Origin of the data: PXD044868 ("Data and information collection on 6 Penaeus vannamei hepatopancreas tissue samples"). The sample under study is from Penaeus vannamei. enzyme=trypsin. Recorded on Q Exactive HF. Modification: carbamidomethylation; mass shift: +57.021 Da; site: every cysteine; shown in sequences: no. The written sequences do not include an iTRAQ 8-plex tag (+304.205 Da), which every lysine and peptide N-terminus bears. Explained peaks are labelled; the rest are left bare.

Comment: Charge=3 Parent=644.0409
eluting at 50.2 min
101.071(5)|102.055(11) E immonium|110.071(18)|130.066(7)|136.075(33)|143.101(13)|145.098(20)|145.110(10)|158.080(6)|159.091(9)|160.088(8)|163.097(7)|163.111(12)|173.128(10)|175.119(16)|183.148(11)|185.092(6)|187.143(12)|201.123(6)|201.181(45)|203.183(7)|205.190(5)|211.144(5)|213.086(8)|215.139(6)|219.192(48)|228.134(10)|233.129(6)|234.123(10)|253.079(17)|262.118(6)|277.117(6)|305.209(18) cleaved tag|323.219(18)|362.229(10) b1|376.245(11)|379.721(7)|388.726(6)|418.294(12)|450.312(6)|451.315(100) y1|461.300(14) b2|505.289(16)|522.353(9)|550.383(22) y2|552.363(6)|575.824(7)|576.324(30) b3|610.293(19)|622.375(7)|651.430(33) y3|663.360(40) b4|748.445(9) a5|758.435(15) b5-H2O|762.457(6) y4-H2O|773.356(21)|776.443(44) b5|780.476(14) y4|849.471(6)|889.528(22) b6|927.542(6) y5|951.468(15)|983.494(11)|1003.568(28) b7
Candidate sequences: {"GVDSLLNFETVK": "99%"}
Modified residues: only the fixed ones; Calculated monoisotopic mass: 1929.1033 Da; Share of listed intensity explained: 43%; Bonds covered: 11 of 11; From protein: ATP-binding cassette sub-family B member 6 (C7M84_006361, A0A423TFA8); Protein's organism: Penaeus vannamei; Precursor neutral mass: 1929.101 Da; Residues whose order the peaks leave open: none